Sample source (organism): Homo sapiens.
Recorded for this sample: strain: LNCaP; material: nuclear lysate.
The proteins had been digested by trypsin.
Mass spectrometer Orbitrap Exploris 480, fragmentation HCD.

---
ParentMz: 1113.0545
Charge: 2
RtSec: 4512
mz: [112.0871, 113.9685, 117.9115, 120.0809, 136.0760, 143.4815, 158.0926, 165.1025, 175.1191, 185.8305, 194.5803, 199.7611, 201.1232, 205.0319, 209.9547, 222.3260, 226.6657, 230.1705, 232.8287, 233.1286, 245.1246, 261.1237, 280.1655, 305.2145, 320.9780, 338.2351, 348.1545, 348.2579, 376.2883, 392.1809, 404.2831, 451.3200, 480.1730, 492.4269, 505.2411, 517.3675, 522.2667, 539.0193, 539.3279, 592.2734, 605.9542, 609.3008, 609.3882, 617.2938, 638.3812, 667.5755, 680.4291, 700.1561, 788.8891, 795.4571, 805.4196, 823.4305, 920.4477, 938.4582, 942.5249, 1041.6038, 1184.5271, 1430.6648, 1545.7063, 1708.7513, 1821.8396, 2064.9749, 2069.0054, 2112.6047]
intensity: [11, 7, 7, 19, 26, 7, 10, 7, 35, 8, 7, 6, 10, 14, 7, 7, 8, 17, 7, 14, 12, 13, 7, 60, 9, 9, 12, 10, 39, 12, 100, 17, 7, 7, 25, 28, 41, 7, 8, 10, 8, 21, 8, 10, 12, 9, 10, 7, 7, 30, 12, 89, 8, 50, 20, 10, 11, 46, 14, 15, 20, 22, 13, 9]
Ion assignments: y1 = 175.1191; y4 = 522.2667; y5 = 609.3008; y7 = 823.4305; y8 = 938.4582; y10 = 1184.5271; y12 = 1430.6648; y14 = 1708.7513; y15 = 1821.8396; b1 = 404.2831; b2 = 517.3675; b3 = 680.4291; b4 = 795.4571; b5 = 942.5249; b6 = 1041.6038; y1-NH3 = 158.0926; y2-NH3 = 245.1246; y4-NH3 = 505.2411; y5-NH3 = 592.2734; y7-H2O = 805.4196; y8-H2O = 920.4477; a1 = 376.2883; int(IS) = 201.1232; int(PY-CO) = 233.1286; int(PY) = 261.1237; int(SPY) = 348.1545; int(LYD) = 392.1809; imm. R-NH3 = 112.0871; imm. F = 120.0809; imm. Y = 136.0760; whole tag = 305.2145
Best match: [TMTpro]-VLYDFVMDDTISPYSR
ID confidence: near certain
Alternatives: nothing close
Chemical formula: C95[13C]7H154N20[15N]2O31S | Mass error: -4.6 ppm | Share of listed intensity explained: 73% | Bond coverage: 11 of 15 | Observed mass: 2224.094 Da | Residues whose order the peaks leave open: M7-D8, T10-I11, P13-S15